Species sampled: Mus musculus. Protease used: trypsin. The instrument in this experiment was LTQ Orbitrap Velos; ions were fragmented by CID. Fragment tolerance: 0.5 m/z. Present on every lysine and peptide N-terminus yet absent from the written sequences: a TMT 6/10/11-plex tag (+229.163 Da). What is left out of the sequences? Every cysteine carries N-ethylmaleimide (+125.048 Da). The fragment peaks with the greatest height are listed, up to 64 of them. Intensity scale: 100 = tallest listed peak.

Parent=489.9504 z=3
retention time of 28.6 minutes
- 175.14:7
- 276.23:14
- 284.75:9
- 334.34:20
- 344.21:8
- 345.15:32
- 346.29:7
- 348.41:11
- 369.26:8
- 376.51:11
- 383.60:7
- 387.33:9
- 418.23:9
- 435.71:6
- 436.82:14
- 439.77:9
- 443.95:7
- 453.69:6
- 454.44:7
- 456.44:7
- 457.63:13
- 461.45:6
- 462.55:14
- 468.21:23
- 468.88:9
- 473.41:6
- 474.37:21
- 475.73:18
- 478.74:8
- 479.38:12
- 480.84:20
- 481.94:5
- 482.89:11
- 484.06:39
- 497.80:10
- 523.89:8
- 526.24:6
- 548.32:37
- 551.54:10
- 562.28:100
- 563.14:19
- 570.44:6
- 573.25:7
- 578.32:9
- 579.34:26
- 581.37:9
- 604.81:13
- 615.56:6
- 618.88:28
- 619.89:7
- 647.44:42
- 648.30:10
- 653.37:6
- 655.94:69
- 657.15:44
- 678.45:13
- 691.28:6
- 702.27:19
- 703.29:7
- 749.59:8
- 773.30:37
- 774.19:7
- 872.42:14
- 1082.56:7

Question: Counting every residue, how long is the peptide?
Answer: It has 10 residues.

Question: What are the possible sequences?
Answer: RPIVACELGR
Confidence: 0.99

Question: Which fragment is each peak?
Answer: 175.14: y1, 345.15: y3, 348.41: b4^2+, 387.33: y6^2+, 436.82: y7^2+, 474.37: y4, 484.06: parent-H2O^3+, 497.80: b6^2+, 562.28: b7^2+, 578.32: b3-H2O, 579.34: b3-NH3, 618.88: b8^2+, 647.44: b9^2+, 678.45: b4-NH3, 702.27: y5, 703.29: y5 M+1, 773.30: y6, 774.19: y6 M+1, 872.42: y7, 1082.56: y9